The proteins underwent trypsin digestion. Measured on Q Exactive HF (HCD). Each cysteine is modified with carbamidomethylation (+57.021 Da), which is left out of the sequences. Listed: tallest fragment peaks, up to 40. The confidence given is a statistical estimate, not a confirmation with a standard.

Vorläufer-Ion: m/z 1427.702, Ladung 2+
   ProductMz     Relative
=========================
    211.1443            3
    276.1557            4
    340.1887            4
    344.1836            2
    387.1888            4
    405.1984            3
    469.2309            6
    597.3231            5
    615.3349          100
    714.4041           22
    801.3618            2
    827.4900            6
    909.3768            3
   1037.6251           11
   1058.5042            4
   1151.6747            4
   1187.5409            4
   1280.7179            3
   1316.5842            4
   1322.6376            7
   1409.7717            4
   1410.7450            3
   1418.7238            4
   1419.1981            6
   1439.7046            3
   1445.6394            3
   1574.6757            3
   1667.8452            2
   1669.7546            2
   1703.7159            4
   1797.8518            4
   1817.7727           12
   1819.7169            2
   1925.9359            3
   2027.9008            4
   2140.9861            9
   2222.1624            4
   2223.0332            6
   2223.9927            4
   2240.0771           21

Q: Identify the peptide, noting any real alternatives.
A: LTEVQDDKEEEEEENPLLVPLEEK (high, 99%)

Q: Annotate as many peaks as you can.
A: 211.1443 -> internal PL; 276.1557 -> y2; 340.1887 -> internal PLE; 344.1836 -> b3; 387.1888 -> y3-H2O; 405.1984 -> y3; 469.2309 -> internal PLEE; 597.3231 -> y5-H2O; 615.3349 -> y5; 714.4041 -> y6; 801.3618 -> b7; 827.4900 -> y7; 909.3768 -> b15(2+); 1037.6251 -> y9; 1058.5042 -> b9; 1151.6747 -> y10; 1187.5409 -> b10; 1280.7179 -> y11; 1316.5842 -> b11; 1409.7717 -> y12; 1419.1981 -> parent-NH3(2+); 1445.6394 -> b12; 1574.6757 -> b13; 1667.8452 -> y14; 1703.7159 -> b14; 1817.7727 -> b15; 1925.9359 -> y16; 2027.9008 -> b17; 2140.9861 -> b18; 2223.0332 -> b19-NH3; 2240.0771 -> b19

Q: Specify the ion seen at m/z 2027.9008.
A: Identity of m/z 2027.9008: b17 - the first 17 residues (LTEVQDDKEEEEEENPL), charge 1+.

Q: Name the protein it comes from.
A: pre-rRNA 2'-O-ribose RNA methyltransferase FTSJ3 (FTSJ3, Q8IY81), residues 495 to 518.

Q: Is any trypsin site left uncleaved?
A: 1, on the C-terminal side of K8.

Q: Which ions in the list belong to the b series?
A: b3, b7, b9, b10, b11, b12, b13, b14, b15, b17, b18 and b19.